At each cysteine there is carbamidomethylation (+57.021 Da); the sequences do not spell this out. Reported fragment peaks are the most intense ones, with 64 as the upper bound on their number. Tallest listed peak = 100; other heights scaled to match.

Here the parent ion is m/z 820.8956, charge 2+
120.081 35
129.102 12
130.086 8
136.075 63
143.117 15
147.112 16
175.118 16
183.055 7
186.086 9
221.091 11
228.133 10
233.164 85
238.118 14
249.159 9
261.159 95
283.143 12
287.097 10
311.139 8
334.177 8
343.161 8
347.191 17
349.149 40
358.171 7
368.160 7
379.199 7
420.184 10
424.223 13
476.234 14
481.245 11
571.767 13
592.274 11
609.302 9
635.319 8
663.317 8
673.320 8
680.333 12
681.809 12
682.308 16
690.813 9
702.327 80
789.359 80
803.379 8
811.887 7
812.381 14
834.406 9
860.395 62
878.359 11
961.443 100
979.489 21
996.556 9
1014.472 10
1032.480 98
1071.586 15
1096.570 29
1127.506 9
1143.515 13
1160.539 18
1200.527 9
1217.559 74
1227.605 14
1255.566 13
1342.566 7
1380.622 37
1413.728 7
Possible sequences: {"LFYGQATASPEEAEK": 0.99}
Mods: none
Monoisotopic mass: 1639.7730 Da
Precursor mass error: +2.2 ppm
Matched intensity: 82%
Neutral mass: 1639.777 Da
Peptide ends: one end was not made by the enzyme
Order not fixed by the main ion series: L1-F2, P10-E11, A13-E14
Explained peaks: 120.081 -> Imm-F | 129.102 -> y(1)-H2O | 130.086 -> y(1)-NH3 | 136.075 -> Imm-Y | 147.112 -> y(1) | 186.086 -> internal-GQ | 221.091 -> internal-YG | 233.164 -> a(2) | 261.159 -> b(2) | 283.143 -> internal-FY-CO | 311.139 -> internal-FY | 347.191 -> y(3) | 349.149 -> internal-YGQ | 358.171 -> internal-GQAT | 368.160 -> internal-FYG | 420.184 -> internal-YGQA | 424.223 -> b(3) | 476.234 -> y(4) | 481.245 -> b(4) | 571.767 -> y(11)-H2O++ | 592.274 -> b(5)-NH3 | 609.302 -> b(5) | 663.317 -> b(6)-NH3 | 680.333 -> b(6) | 681.809 -> y(13)-H2O++ | 682.308 -> y(13)-NH3++ | 690.813 -> y(13)++ | 702.327 -> y(6) | 789.359 -> y(7) | 811.887 -> precursor-H2O++ | 812.381 -> precursor-NH3++ | 834.406 -> b(8)-H2O | 860.395 -> y(8) | 961.443 -> y(9) | 1014.472 -> y(10)-H2O | 1032.480 -> y(10) | 1143.515 -> y(11)-NH3 | 1160.539 -> y(11) | 1200.527 -> y(12)-NH3 | 1217.559 -> y(12) | 1380.622 -> y(13)

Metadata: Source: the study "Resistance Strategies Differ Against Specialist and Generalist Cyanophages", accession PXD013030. Experimental condition: organism: Synechococcus; treatment: cyanophage infection. The protein sample was treated with trypsin for digestion. The mass spectrometer used was Q Exactive, with HCD as the fragmentation method.